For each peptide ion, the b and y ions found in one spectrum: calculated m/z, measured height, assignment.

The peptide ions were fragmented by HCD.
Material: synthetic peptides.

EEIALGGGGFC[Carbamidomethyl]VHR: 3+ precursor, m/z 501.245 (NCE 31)
175.119 100% y1 | 312.178 46% y2 | 359.676 2% y5^2+ | 372.177 8% b3 | 388.187 12% y6^2+ | 411.246 11% y3 | 416.698 7% y7^2+ | 443.214 3% b4 | 445.208 15% y8^2+ | 473.719 68% y9^2+
530.261 41% y10^2+ | 565.780 11% y11^2+ | 571.277 21% y4 | 622.322 2% y12^2+ | 664.309 1% b13^2+ | 686.843 3% y13^2+ | 718.345 11% y5 | 727.362 1% b8 | 775.367 8% y6 | 832.388 7% y7
889.410 12% y8 | 946.431 44% y9 | 1059.515 1% y10

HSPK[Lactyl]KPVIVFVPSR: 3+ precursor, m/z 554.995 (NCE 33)
175.119 21% y1 | 225.098 64% b2 | 262.151 5% y2 | 359.204 38% y3 | 374.211 10% b6^2+ | 409.250 3% y7^2+ | 423.745 23% b7^2+ | 458.272 23% y4 | 480.287 7% b8^2+ | 507.311 5% y9^2+
522.267 18% b4 | 529.821 4% b9^2+ | 571.358 4% y10^2+ | 603.356 1% b10^2+ | 605.341 100% y5 | 650.362 14% b5 | 704.409 95% y6 | 719.943 12% y12^2+ | 763.459 10% y13^2+ | 817.493 72% y7
846.483 5% b7 | 916.561 14% y8 | 959.567 2% b8 | 1013.614 64% y9 | 1141.709 10% y10 | 1341.825 1% y11

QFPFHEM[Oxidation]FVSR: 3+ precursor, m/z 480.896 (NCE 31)
175.119 68% y1 | 262.151 22% y2 | 276.134 100% b2 | 361.219 38% y3 | 461.216 44% y7^2+ | 508.288 29% y4 | 534.750 15% y8^2+ | 583.277 26% y9^2+ | 590.268 6% b9^2+ | 655.323 15% y5
784.366 19% y6 | 921.425 6% y7

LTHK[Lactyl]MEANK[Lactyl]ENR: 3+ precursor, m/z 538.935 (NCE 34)
175.119 28% y1 | 215.139 13% b2 | 276.661 7% b4^2+ | 289.162 72% y2 | 309.664 17% y4^2+ | 342.181 4% b5^2+ | 352.198 20% b3 | 366.685 3% y5^2+ | 406.702 11% b6^2+ | 418.204 100% y3
442.221 4% b7^2+ | 532.245 6% y8^2+ | 552.314 50% b4 | 599.300 4% b9^2+ | 618.321 80% y4 | 683.354 29% b5 | 700.833 2% y10^2+ | 732.363 74% y5 | 751.357 3% y11^2+ | 803.401 36% y6
812.397 31% b6 | 883.434 22% b7 | 932.443 12% y7 | 997.477 17% b8 | 1063.484 5% y8 | 1263.600 4% y9

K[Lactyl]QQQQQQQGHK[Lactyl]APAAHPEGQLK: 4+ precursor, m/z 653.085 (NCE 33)
147.113 16% y1 | 260.197 6% y2 | 329.182 58% b2 | 336.190 20% y6^2+ | 357.182 3% b5^2+ | 404.719 11% y7^2+ | 445.277 13% y4 | 457.241 19% b3 | 475.756 1% y9^2+ | 485.928 4% y13^3+
504.935 3% y14^3+ | 524.283 26% y10^2+ | 547.622 2% y15^3+ | 549.270 2% b8^2+ | 559.801 7% y11^2+ | 574.320 7% y5 | 585.299 12% b4 | 632.994 5% y17^3+ | 646.989 2% b16^3+ | 659.859 7% y12^2+
671.372 100% y6 | 675.680 4% y18^3+ | 713.358 19% b5 | 718.366 5% y19^3+ | 722.354 2% b18^3+ | 728.389 8% y13^2+ | 741.361 3% b19^3+ | 746.369 4% b11^2+ | 756.900 13% y14^2+ | 761.053 6% y20^3+
781.887 8% b12^2+ | 808.431 9% y7 | 820.929 4% y15^2+ | 841.416 2% b6 | 865.932 2% b14^2+ | 879.468 6% y8 | 884.958 6% y16^2+ | 901.451 8% b15^2+ | 948.987 4% y17^2+ | 950.505 4% y9
969.980 2% b16^2+ | 1013.017 5% y18^2+ | 1047.558 40% y10 | 1077.046 2% y19^2+ | 1097.533 44% b8 | 1118.595 13% y11 | 1318.711 6% y12

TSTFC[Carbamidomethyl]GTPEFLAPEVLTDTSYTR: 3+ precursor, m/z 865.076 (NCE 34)
175.119 29% y1 | 189.087 5% b2 | 276.167 3% y2 | 439.230 7% y3 | 526.262 12% y4 | 627.310 47% y5 | 641.320 17% y11^2+ | 654.255 4% b6 | 742.337 27% y6 | 755.303 6% b7
843.384 62% y7 | 956.468 54% y8 | 981.398 16% b9 | 1055.537 37% y9 | 1128.467 12% b10 | 1184.579 14% y10 | 1281.632 100% y11 | 1352.669 11% y12

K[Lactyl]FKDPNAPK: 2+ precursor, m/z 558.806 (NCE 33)
147.113 25% y1 | 244.166 85% y2 | 315.203 18% y3 | 348.192 22% b2 | 401.708 8% b6^2+ | 429.246 5% y4 | 476.287 8% b3 | 526.298 100% y5 | 591.314 75% b4 | 641.325 14% y6
769.420 38% y7 | 802.409 7% b6 | 873.446 36% b7 | 916.489 17% y8

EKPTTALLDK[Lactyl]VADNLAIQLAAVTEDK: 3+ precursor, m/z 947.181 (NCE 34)
147.113 13% y1 | 258.145 12% b2 | 262.140 47% y2 | 355.198 4% b3 | 367.190 13% y7^2+ | 391.182 18% y3 | 456.245 4% b4 | 492.230 100% y4 | 557.293 5% b5 | 585.324 13% b10^2+
591.298 47% y5 | 628.330 7% b6 | 634.858 6% b11^2+ | 662.336 58% y6 | 727.891 5% b13^2+ | 733.373 84% y7 | 741.414 13% b7 | 784.912 7% b14^2+ | 841.454 8% b15^2+ | 846.457 67% y8
854.498 12% b8 | 969.525 21% b9 | 974.515 61% y9 | 1087.599 79% y10 | 1089.604 11% b20^2+ | 1158.636 81% y11 | 1169.641 22% b10 | 1268.710 23% b11 | 1271.721 10% y12 | 1339.747 5% b12
1385.763 8% y13 | 1454.774 9% b13 | 1500.790 10% y14 | 1568.817 4% b14 | 1571.828 14% y15

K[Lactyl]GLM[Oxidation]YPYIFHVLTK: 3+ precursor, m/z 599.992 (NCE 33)
147.113 75% y1 | 248.160 24% y2 | 258.145 77% b2 | 361.245 44% y3 | 371.229 66% b3 | 518.264 51% b4 | 597.372 52% y5 | 681.328 81% b5 | 744.440 100% y6

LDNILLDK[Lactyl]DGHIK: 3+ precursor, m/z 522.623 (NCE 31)
147.113 58% y1 | 229.118 100% b2 | 260.197 6% y2 | 343.161 40% b3 | 385.214 4% y6^2+ | 397.256 1% y3 | 442.727 2% y7^2+ | 454.277 9% y4 | 456.245 14% b4 | 499.269 10% y8^2+
555.811 17% y9^2+ | 569.304 16% y5 | 653.836 2% b11^2+ | 682.413 1% b6 | 726.888 3% y12^2+ | 769.420 16% y6 | 884.447 36% y7 | 997.531 26% y8 | 1110.615 13% y9

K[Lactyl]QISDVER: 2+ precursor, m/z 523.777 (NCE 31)
175.119 40% y1 | 303.148 1% y5^2+ | 304.162 5% y2 | 329.182 58% b2 | 359.690 1% y6^2+ | 403.230 18% y3 | 436.722 1% b7^2+ | 442.266 8% b3 | 518.257 14% y4 | 529.298 1% b4
605.289 54% y5 | 644.325 2% b5 | 718.373 100% y6 | 743.393 1% b6 | 846.432 27% y7 | 872.436 1% b7

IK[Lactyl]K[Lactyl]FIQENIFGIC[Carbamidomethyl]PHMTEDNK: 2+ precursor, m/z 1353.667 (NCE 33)
261.156 15% y2 | 314.207 59% b2 | 514.324 100% b3 | 606.273 17% y5 | 661.392 33% b4 | 737.313 17% y6 | 774.476 8% b5 | 874.372 23% y7 | 971.425 52% y8

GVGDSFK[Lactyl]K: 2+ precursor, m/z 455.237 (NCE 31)
147.113 27% y1 | 157.097 56% b2 | 214.119 6% b3 | 291.168 3% y4^2+ | 329.146 3% b4 | 347.229 20% y2 | 377.193 4% y6^2+ | 382.185 3% b7^2+ | 416.178 3% b5 | 426.727 2% y7^2+
494.297 7% y3 | 563.246 5% b6 | 581.329 24% y4 | 696.356 11% y5 | 753.378 100% y6